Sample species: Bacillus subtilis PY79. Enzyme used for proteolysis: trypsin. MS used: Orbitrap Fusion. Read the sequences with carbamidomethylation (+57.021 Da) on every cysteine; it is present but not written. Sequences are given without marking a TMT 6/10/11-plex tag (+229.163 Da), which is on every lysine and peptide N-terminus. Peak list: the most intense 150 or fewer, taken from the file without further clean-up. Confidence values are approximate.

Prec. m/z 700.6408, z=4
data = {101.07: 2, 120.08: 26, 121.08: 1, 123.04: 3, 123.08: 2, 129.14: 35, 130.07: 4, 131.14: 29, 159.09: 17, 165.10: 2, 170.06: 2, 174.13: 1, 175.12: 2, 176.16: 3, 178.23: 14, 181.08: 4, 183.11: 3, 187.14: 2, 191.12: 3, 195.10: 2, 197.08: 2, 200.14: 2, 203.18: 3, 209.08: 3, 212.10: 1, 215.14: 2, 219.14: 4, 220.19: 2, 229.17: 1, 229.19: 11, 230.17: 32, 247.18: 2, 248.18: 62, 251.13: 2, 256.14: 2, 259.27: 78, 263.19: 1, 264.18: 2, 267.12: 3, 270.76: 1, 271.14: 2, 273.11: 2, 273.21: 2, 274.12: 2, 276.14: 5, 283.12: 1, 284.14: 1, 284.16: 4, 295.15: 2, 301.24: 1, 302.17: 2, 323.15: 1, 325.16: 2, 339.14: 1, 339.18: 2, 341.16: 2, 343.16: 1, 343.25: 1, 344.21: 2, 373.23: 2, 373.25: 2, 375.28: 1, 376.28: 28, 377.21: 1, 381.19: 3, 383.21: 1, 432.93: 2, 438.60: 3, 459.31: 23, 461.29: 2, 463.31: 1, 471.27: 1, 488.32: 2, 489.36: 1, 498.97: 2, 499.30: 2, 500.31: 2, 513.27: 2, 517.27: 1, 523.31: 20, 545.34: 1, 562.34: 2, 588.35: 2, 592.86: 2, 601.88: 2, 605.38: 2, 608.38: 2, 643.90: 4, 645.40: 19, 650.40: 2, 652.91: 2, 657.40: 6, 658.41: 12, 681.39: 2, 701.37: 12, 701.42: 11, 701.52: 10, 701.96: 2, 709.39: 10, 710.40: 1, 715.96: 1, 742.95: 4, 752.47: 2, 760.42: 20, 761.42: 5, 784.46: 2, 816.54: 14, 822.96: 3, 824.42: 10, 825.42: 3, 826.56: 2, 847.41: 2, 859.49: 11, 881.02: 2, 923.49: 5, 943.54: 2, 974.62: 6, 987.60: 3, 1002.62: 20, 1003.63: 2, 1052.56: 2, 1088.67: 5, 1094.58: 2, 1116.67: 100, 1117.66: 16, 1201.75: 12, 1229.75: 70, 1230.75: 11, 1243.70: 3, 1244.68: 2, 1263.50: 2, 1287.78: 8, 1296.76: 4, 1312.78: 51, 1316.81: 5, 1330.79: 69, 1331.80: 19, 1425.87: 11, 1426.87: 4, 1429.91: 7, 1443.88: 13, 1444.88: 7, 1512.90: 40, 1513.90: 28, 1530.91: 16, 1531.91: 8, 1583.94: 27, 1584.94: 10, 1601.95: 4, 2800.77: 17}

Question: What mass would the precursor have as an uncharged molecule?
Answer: Subtract 1.00728 from the m/z and multiply the result by 4: 2798.534 Da.

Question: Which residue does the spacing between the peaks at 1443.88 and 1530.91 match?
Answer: Delta = 87.03; match: serine (S) (residue mass 87.03).

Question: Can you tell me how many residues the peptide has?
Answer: 18 residues long.

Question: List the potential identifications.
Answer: KSAAWNITLSAFQVDWM[+15.9949]K (high)

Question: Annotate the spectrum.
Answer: 1116.67 (b6) | 1229.75 (b7) | 1330.79 (b8) | 1312.78 (b8-18) | 1512.90 (b10-18) | 129.14 (reporter ion) | 230.17 (whole tag) | 131.14 (reporter ion) | 1513.90 (b10-18 isotope) | 376.28 (y1) | 1583.94 (b11-18) | 120.08 (F immonium) | 459.31 (y2-64) | 760.42 (y4-64) | 1002.62 (b5) | 523.31 (y2) | 1331.80 (b8 isotope) | 645.40 (y3-64) | 159.09 (W immonium) | 1530.91 (b10) | 1117.66 (b6 isotope) | 816.54 (b4) | 1443.88 (b9) | 1201.75 (a7) | 1230.75 (b7 isotope) | 859.49 (y5-64) | 1425.87 (b9-18) | 709.39 (y3) | 824.42 (y4) | 1584.94 (b11-18 isotope) | 1531.91 (b10 isotope) | 1444.88 (b9 isotope) | 974.62 (a5) | 1088.67 (a6) | 923.49 (y5) | 761.42 (y4-64 isotope) | 276.14 (FQ internal) | 1601.95 (b11) | 284.16 (TLS-18 internal) | 1426.87 (b9-18 isotope) | 825.42 (y4 isotope) | 373.25 (b3^2+) | 215.14 (IT internal) | 101.07 (Q immonium) | 1003.63 (b5 isotope) | 187.14 (IT-28 internal) | 302.17 (TLS internal) | 121.08 (F immonium isotope) | 517.27 (y6-18^2+) | 710.40 (y3 isotope) | 343.16 (QVD internal)

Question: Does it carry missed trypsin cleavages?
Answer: The peptide has 1, after K1.

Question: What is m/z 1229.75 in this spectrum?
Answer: Ion: b7. m/z: 1229.75. Corresponds to the first 7 residues (KSAAWNI), charge 1+.

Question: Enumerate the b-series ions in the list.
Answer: b3, b4, b5, b6, b7, b8, b9, b10 and b11.